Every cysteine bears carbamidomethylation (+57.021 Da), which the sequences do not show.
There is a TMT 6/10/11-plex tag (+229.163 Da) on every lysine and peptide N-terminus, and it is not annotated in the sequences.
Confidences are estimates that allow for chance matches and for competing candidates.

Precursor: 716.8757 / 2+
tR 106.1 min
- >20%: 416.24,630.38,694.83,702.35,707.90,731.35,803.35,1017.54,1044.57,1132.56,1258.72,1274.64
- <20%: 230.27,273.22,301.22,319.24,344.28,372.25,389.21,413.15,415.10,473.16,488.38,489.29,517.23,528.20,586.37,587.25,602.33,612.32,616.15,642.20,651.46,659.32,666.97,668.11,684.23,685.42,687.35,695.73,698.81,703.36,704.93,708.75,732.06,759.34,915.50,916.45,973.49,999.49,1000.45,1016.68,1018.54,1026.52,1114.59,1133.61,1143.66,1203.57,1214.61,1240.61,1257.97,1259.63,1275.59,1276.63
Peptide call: ADTLTPSEVDR 99%
Chemical formula: C57[13C]4H102N15[15N]O23
Calculated mass: 1431.7408 Da
Matched intensity: 69%
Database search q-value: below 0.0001
Order taken from the database: P6-S7
Marked peaks:
- 389.21: y3
- 702.35: y6
- 803.35: y7
- 916.45: y8
- 1017.54: y9
- 1132.56: y10
- 301.22: b1
- 416.24: b2
- 517.23: b3
- 630.38: b4
- 731.35: b5
- 915.50: b7
- 1044.57: b8
- 1143.66: b9
- 1258.72: b10
- 372.25: y3-NH3
- 685.42: y6-NH3
- 999.49: y9-H2O
- 1114.59: y10-H2O
- 612.32: b4-H2O
- 1026.52: b8-H2O
- 1240.61: b10-H2O
- 602.33: a4
- 707.90: p-H2O++
- 703.36: y6 M+1
- 1018.54: y9 M+1
- 1133.61: y10 M+1
- 1259.63: b10 M+1

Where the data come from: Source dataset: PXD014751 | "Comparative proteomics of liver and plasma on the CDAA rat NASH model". This one is from Rattus norvegicus. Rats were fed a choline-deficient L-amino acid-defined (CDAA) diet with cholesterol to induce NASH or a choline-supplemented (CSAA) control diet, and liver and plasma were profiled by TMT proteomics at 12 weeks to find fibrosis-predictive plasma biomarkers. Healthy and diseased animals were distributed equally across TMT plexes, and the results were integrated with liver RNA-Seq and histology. Sample details: strain: Han Wistar (RjHan:WI); time: 12 weeks on diet; diet: CDAA and CSAA animals mixed in one TMT plex. The proteins underwent trypsin digestion. Setup: Orbitrap Fusion Lumos, CID. MS2 resolution: low (0.5 m/z tolerance).